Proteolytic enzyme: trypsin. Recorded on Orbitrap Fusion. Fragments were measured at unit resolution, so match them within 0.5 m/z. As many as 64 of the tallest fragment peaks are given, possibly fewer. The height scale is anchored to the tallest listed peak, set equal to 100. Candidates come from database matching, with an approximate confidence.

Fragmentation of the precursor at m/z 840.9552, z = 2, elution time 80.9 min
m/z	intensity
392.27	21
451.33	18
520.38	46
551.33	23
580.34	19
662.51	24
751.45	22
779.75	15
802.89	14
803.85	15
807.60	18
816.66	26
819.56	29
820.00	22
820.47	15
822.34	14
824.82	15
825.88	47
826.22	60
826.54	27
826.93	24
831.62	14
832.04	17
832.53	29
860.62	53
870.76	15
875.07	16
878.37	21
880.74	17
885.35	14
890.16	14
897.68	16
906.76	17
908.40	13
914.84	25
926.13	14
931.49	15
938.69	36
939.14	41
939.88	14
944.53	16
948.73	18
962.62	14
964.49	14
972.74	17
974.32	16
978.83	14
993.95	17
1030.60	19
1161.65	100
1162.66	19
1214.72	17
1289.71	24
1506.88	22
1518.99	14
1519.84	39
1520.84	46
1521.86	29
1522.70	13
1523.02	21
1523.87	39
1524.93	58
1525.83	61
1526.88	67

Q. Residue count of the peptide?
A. It has 11 residues.

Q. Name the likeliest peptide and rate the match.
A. (tmtpro)-SQPWQVALYER - 99%

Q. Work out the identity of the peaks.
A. 580.34 [y4], 878.37 [y7], 1161.65 [y9], 1289.71 [y10], 392.27 [b1], 520.38 [b2], 931.49 [b5], 1030.60 [b6], 1214.72 [b8], 1506.88 [b10], 832.04 [p-H2O^2], 1162.66 [y9 M+1]

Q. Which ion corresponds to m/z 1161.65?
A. The m/z 1161.65 peak is y9, meaning the last 9 residues (PWQVALYER), charge 1+.

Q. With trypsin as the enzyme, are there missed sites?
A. None present.

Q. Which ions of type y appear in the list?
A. y4, y7, y9 and y10.